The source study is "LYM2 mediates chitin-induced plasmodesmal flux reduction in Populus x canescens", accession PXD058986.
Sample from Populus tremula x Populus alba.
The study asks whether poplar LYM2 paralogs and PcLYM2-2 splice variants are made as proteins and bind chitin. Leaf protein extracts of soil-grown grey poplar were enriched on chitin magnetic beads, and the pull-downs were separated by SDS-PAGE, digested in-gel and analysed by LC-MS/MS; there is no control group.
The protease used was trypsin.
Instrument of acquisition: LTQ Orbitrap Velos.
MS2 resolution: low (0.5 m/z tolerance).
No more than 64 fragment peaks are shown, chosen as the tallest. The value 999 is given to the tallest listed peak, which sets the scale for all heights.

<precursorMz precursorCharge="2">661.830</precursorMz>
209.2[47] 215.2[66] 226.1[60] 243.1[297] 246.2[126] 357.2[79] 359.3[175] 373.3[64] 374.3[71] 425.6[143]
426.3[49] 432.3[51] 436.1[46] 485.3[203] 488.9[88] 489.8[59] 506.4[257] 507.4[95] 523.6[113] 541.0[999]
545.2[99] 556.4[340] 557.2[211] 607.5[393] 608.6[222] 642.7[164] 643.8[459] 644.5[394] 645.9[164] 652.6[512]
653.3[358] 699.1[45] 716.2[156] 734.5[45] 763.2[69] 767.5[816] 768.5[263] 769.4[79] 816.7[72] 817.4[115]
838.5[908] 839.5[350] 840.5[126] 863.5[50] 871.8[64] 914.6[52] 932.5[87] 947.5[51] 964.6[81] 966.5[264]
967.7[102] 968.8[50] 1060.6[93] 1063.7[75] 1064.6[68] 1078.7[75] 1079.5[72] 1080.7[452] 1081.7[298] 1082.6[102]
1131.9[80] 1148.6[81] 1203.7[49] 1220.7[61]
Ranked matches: {"IENQAC(cam)TFLAR": "secure"}
Modified residues: carbamidomethylation on C6; Chemical formula: C56H91N17O18S; Monoisotopic mass: 1321.6449 Da; Explained intensity: 65%; Backbone bonds with an ion: 9 of 10
Matched peaks: a(2) (215.2) | b(2) (243.1) | y(2) (246.2) | b(3) (357.2) | y(3) (359.3) | b(4) (485.3) | y(4) (506.4) | y(4) iso1 (507.4) | y(9)^2+ (541.0) | b(5) (556.4) | y(5) (607.5) | precursor-18^2+ (652.6) | b(6) (716.2) | y(6) (767.5) | y(6) iso1 (768.5) | b(7) (817.4) | y(7) (838.5) | y(7) iso1 (839.5) | b(8)-17 (947.5) | b(8) (964.6) | y(8) (966.5) | y(8) iso1 (967.7) | b(9)-17 (1060.6) | y(9)-17 (1063.7) | y(9) (1080.7) | y(9) iso1 (1081.7) | b(10) (1148.6)